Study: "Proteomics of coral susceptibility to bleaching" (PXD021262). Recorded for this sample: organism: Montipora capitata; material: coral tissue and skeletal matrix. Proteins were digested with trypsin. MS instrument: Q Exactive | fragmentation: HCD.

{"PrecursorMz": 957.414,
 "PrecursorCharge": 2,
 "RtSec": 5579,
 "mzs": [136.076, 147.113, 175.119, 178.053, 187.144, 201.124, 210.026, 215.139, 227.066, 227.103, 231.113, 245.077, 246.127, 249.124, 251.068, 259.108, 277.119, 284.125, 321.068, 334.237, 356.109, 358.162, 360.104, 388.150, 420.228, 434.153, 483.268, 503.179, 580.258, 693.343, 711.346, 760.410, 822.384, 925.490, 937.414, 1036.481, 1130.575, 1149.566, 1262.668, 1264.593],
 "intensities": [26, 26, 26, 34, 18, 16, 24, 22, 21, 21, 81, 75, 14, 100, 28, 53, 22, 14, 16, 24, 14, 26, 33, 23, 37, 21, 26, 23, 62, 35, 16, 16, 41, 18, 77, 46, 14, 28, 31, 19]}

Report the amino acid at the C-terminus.
Lysine, K.

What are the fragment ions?
y1 147.113; internal ED-H2O 227.066; internal ED 245.077; a2 249.124; b2-H2O 259.108; b2 277.119; internal C[Carbamidomethyl]C[Carbamidomethyl] 321.068; internal EDL 358.162; internal DED 360.104; b3-H2O 388.150; y3 420.228; internal LC[Carbamidomethyl]C[Carbamidomethyl] 434.153; b4-H2O 503.179; y4 580.258; y5 693.343; y6 822.384; y7 937.414; y8 1036.481; y9 1149.566; y10 1264.593

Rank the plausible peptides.
EFEDEDLVDELC[Carbamidomethyl]C[Carbamidomethyl]IK (99%)

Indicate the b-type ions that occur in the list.
b2.

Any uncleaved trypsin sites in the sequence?
None present.

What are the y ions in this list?
y1, y3, y4, y5, y6, y7, y8, y9 and y10.

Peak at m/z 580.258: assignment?
Peak m/z 580.258 -> y4: the last 4 residues (CCIK), charge 1+.